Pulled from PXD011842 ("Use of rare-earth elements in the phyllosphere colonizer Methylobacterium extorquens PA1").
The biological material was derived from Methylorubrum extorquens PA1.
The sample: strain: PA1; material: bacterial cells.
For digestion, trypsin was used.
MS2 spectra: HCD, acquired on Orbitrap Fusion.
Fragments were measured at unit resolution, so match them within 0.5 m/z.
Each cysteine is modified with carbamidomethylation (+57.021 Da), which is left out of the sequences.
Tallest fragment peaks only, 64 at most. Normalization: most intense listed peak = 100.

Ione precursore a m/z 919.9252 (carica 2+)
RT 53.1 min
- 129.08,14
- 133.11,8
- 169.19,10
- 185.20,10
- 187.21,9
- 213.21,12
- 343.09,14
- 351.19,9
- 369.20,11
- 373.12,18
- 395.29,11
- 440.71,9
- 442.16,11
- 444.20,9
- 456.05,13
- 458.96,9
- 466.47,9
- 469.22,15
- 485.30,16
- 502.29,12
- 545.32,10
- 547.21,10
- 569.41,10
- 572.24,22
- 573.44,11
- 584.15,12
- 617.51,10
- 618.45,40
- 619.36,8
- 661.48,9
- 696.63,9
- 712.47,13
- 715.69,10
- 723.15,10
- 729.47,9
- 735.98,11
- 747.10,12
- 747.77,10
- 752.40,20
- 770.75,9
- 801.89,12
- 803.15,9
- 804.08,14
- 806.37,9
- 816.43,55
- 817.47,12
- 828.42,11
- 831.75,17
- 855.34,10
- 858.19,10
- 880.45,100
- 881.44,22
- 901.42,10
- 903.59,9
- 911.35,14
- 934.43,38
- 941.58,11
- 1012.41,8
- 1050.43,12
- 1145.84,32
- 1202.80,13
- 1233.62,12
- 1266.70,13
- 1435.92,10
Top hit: LVCSITDGIPAQDM(+15.99)M(+15.99)R (firm)
Chemical formula: C74H127N21O27S3; Error: -0.8 ppm; Matched intensity: 28%; Bonds covered: 8 of 15; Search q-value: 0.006
Ion assignments:
* 185.20 = a(2)
* 213.21 = b(2)
* 373.12 = b(3)
* 442.16 = b(4)-H2O
* 469.22 = y(3)
* 545.32 = a(5)
* 584.15 = y(4)
* 712.47 = y(5)
* 828.42 = b(8)-H2O
* 880.45 = y(7)
* 881.44 = y(7) iso1
* 941.58 = b(9)-H2O
* 1050.43 = y(9)
* 1266.70 = y(11)